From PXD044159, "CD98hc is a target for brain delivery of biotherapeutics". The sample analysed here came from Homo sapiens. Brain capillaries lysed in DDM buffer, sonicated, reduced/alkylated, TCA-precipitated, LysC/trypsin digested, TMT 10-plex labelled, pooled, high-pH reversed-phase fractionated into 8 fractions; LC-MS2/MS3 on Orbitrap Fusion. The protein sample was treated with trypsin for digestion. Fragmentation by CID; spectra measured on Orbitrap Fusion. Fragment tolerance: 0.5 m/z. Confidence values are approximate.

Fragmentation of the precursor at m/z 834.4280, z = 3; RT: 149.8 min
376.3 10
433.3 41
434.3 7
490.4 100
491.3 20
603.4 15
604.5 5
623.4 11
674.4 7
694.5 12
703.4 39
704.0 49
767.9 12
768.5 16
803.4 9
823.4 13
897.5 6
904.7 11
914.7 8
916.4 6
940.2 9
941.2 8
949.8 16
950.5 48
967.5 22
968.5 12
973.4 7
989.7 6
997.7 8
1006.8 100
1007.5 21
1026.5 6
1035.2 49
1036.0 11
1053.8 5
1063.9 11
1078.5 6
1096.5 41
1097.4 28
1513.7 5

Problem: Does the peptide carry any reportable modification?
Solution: Yes, the following: a TMT 6/10/11-plex tag on K22.

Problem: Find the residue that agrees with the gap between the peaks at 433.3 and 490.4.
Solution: The peaks are 57.1 apart, matching glycine (G) with residue mass 57.0.

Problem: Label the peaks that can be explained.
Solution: y1 +K[TMT6plex] 376.3; y2 +G 433.3; y3 +G 490.4; y4 +L 603.4; y5 +A 674.4; y6 +E 803.4; y11^2 703.4; y12^2 +E 767.9; y15^2 +EGS 904.7; y16^2 +A 940.2; y18^2 +QV 1053.8; b6 623.4; b8 +AE 823.4; b10 +GS 967.5; b11 +E 1096.5; b17^2 914.7; b18^2 +A 949.8; b19^2 +L 1006.8; b20^2 +G 1035.2; b21^2 +G 1063.9; b11-H2O 1078.5; b19-H2O^2 997.7; b7 or y11-H2O^2 694.5; y2 isotope 434.3; y3 isotope 491.3; y4 isotope 604.5; b10 isotope 968.5; b11 isotope 1097.4

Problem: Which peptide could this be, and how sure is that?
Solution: AQPVQVAEGSEPDGFWEALGGK[TMT6plex]
Chance of being right: 0.90

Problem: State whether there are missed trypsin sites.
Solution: Missed cleavages: none.